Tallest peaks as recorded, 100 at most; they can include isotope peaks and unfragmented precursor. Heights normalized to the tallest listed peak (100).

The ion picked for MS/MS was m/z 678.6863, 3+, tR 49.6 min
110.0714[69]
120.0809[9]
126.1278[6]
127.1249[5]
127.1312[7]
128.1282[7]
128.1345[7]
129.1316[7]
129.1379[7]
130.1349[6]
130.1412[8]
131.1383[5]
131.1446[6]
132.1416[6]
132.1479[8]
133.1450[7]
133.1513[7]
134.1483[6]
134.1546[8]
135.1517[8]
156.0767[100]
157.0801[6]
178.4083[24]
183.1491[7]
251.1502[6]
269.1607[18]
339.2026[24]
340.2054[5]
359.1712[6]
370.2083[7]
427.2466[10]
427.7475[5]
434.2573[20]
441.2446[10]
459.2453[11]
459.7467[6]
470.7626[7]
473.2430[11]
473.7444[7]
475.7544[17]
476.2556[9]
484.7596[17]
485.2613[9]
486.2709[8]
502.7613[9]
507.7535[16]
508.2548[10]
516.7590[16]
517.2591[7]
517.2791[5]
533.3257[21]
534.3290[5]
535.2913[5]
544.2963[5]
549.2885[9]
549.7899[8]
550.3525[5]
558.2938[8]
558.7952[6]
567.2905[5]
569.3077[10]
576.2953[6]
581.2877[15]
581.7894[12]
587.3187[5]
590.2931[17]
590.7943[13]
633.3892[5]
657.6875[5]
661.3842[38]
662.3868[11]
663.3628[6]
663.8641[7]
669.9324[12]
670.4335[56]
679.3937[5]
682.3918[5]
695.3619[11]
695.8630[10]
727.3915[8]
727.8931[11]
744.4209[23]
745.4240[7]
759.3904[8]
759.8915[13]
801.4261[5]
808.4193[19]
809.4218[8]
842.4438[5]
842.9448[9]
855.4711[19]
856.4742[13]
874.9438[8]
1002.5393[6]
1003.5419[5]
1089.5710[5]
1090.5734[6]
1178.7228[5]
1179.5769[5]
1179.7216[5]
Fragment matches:
y1 +H 156.0767
y2 +L 269.1607
y3 +T 370.2083
y4 +F 517.2791
y7 +PLQ 855.4711
y8 +F 1002.5393
y9 +S 1089.5710
b1 +[+304.2071]-E 434.2573
b2 +V 533.3257
b3 +Q 661.3842
b4 +M[+15.9949] 808.4193
b5++ +H 473.2430
b6++ +S 516.7590
b7 +F 1179.5769
b7++ 590.2931
b9++ +PL 695.3619
b10++ +Q 759.3904
y2-H2O 251.1502
b4-CH4SO 744.4209
b6-H2O++ 507.7535
b7-H2O++ 581.2877
b12-NH3++ 874.9438
a3 633.3892
int PLQ 339.2026
int FPLQ 486.2709
int PLQFT 587.3187
immonium H 110.0714
immonium F 120.0809
reporter ion 126.1278
reporter ion 127.1249
reporter ion 127.1312
reporter ion 128.1282
reporter ion 128.1345
reporter ion 129.1316
reporter ion 129.1379
reporter ion 130.1349
reporter ion 130.1412
reporter ion 131.1383
reporter ion 131.1446
reporter ion 132.1416
reporter ion 132.1479
reporter ion 133.1450
reporter ion 133.1513
reporter ion 134.1483
reporter ion 134.1546
reporter ion 135.1517
y1 isotope 157.0801
int PLQ isotope 340.2054
b5++ isotope 473.7444
b6-H2O++ isotope 508.2548
b6++ isotope 517.2591
b2 isotope 534.3290
b7-H2O++ isotope 581.7894
b7++ isotope 590.7943
b3 isotope 662.3868
b9++ isotope 695.8630
b4-CH4SO isotope 745.4240
b10++ isotope 759.8915
b4 isotope 809.4218
y7 isotope 856.4742
y8 isotope 1003.5419
y9 isotope 1090.5734
Possible sequences: {"[+304.2071]-EVQM[+15.9949]HSFPLQFTLH": "firm, 99%"}
Modified residues: a TMTpro tag on the N-terminus and oxidation on M4; Molecular formula: C87[13C]7H141N21[15N]2O25S; Monoisotopic mass: 2033.0365 Da; Intensity explained: 68%; Protein match: Leucine-rich PPR motif-containing protein, mitochondrial (LRPPRC, P42704); Organism: Homo sapiens; Residues the ladder does not order: P8-L9

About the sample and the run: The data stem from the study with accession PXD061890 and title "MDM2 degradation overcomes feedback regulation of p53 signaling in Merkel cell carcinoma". Material from Homo sapiens was analysed. The enzyme used for digestion was trypsin. Fragmentation by HCD; spectra measured on Orbitrap Fusion Lumos.